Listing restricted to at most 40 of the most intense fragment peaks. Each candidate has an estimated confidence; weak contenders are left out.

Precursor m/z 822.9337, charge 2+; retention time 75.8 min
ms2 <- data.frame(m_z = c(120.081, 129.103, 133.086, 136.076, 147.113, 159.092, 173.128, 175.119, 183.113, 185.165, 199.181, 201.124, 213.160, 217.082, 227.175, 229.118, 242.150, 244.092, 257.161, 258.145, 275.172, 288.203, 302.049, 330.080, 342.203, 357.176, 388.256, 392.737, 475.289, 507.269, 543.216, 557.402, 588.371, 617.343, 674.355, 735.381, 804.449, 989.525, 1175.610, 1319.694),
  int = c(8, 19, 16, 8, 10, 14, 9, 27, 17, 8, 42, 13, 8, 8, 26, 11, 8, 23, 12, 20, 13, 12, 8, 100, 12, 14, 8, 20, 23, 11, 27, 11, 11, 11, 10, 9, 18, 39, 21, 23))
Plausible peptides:
1. ILDQWGQSELSIQK, probability 0.99
Molecular formula: C73H117N19O24; Theoretical neutral mass: 1643.8519 Da; Explained intensity: 42%; Backbone bonds with an ion: 10 of 13; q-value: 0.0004; Precursor neutral mass: 1643.853 Da; Residues whose order the peaks leave open: G6-Q7, S8-E9
Interpreted peaks: 147.113 y1 +K; 275.172 y2 +Q; 388.256 y3 +I; 475.289 y4 +S; 588.371 y5 +L; 804.449 y7 +SE; 989.525 y9 +GQ; 1175.610 y10 +W; 227.175 b2 +IL; 342.203 b3 +D; 129.103 y1-H2O; 257.161 y2-H2O; 258.145 y2-NH3; 199.181 a2; 357.176 int(LDQ); 159.092 imm. W

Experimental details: Taxonomy: Mycolicibacterium smegmatis MC2 155. The protease used was trypsin. Spectra were acquired on Q Exactive.